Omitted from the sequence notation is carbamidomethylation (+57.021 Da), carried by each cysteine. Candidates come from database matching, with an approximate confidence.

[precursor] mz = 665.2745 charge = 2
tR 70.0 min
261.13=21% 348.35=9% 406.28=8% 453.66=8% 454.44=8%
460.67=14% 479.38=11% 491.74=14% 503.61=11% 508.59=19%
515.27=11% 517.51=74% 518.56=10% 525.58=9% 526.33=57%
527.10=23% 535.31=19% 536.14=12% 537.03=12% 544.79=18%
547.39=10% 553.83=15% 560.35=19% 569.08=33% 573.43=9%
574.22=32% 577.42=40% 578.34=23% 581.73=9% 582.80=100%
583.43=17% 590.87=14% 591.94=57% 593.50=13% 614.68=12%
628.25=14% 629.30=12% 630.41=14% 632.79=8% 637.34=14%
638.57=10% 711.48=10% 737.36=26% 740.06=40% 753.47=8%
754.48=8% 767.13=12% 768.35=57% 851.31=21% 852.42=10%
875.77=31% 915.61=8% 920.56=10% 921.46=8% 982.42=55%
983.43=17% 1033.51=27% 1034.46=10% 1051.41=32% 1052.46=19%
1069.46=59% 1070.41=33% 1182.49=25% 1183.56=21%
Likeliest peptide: ARMSMCNMSIE [99%]
Modified residues: only the fixed ones; Molecular formula: C50H88N16O18S4; Theoretical neutral mass: 1328.5345 Da; Precursor error: -0.1 ppm; Explained intensity: 33%; Bond coverage: 6 of 10; Protein match: 3-isopropylmalate dehydratase (leu2, O14289); Protein positions: 227-237; Protein's organism: Schizosaccharomyces pombe
Labelled peaks:
261.13 y2
348.35 y3
479.38 y4
560.35 b5-17
577.42 b5
591.94 b10(2+)
737.36 b6
753.47 y6
851.31 b7
852.42 b7 M+1
982.42 b8
983.43 b8 M+1
1051.41 b9-18
1069.46 b9
1070.41 b9 M+1
1182.49 b10
1183.56 b10 M+1

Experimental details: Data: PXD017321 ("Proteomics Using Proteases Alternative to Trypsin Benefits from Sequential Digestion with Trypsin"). The specimen is from Schizosaccharomyces pombe OY26. Sample conditions: strain: oy26; material: whole cell lysate; extract: in-gel digest with GluC. Digestion of the proteins employed Glu-C. Fragmentation was carried out by CID, with LTQ Orbitrap Elite as the instrument. The fragment scans are low resolution (about ±0.5 m/z).